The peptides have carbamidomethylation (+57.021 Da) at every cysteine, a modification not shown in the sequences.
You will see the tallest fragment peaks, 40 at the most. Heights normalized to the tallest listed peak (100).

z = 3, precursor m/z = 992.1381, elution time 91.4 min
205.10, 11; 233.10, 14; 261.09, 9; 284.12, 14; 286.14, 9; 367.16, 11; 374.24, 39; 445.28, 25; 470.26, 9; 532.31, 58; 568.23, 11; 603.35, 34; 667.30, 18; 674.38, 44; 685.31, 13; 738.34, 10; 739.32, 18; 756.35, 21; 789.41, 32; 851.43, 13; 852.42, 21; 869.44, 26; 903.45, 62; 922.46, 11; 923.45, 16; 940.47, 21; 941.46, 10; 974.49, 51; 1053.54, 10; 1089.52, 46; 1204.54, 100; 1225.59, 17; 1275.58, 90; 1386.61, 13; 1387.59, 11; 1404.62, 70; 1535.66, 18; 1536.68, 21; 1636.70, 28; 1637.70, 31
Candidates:
1. NSPDATVALALDGITMEADDANDAASAGGLK - near certain, 99%
Mods: none; Error: +1.7 ppm; Intensity explained: 93%; Protein: Splicing factor U2AF subunit (SMACR_00421, A0A8S8ZP96); Location: 324-354; Taxon: Sordaria macrospora; Neutral mass: 2973.392 Da
Peak annotations:
mz,ion
1204.54,y13
1275.58,y14
1404.62,y15
903.45,y10
532.31,y6
974.49,y11
1089.52,y12
674.38,y8
374.24,y4
603.35,y7
789.41,y9
1637.70,y17 isotope
1636.70,y17
869.44,b9
445.28,y5
940.47,b10
852.42,b9-17
756.35,b8
739.32,b8-17
667.30,b7-18
1535.66,y16
923.45,b10-17
233.10,int(TM)
284.12,int(PDA)
685.31,b7
851.43,b9-18
1386.61,y15-18
568.23,b6-18
922.46,b10-18
1387.59,y15-17
1053.54,b11
738.34,b8-18
286.14,int(LDG)
261.09,int(ME)

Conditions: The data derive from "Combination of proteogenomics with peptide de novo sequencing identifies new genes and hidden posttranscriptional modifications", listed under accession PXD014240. Organism(s): Sordaria macrospora. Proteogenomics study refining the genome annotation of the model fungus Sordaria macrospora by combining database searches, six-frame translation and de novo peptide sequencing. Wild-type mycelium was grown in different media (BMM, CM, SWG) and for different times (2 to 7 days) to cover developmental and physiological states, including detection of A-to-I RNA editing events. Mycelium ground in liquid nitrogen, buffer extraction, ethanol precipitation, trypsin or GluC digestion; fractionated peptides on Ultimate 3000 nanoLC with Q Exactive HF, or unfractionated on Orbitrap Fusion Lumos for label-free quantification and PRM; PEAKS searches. Sample details: strain: R19027 (wild type); genotype: wild type; genome: PRJNA391581; material: mycelium; time: 7 days; medium: BMM liquid medium; method: trypsin digestion, pH 8. The sample was digested using trypsin.